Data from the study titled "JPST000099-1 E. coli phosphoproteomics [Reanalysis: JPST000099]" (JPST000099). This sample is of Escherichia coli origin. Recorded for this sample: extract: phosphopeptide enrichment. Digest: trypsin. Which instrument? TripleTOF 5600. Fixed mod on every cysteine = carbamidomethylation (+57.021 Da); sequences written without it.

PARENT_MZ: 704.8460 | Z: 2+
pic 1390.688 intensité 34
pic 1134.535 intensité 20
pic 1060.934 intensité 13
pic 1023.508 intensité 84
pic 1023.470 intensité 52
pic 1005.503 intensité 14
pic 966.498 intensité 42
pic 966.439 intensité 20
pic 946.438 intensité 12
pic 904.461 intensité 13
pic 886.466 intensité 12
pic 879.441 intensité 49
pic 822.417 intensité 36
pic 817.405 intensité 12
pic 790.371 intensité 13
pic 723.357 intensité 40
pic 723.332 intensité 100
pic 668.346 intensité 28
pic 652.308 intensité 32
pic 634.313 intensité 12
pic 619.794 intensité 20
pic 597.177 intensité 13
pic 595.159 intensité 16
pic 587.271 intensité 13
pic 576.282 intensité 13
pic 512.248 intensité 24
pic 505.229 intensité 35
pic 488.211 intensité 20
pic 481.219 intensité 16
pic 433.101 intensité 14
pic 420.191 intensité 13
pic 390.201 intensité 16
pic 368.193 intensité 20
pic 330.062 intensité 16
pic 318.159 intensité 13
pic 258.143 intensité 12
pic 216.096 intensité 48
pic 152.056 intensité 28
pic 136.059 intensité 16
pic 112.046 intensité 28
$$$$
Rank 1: GLSQGSGVAFDNEK
How sure: high
Theoretical neutral mass: 1407.6630 Da | Explained intensity: 34% | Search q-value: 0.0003 | Organism: Escherichia coli | Observed mass: 1407.677 Da
Peak labels: 390.201: y3 +NEK, 505.229: y4 +D, 723.332: y6 +AF, 966.439: y9 +SGV, 1023.470: y10 +G, 512.248: y10^2, 619.794: y12^2 +SQ, 258.143: b3 +GLS, 587.271: b7, 904.461: b10 +VAF, 368.193: b4-18, 668.346: b8-18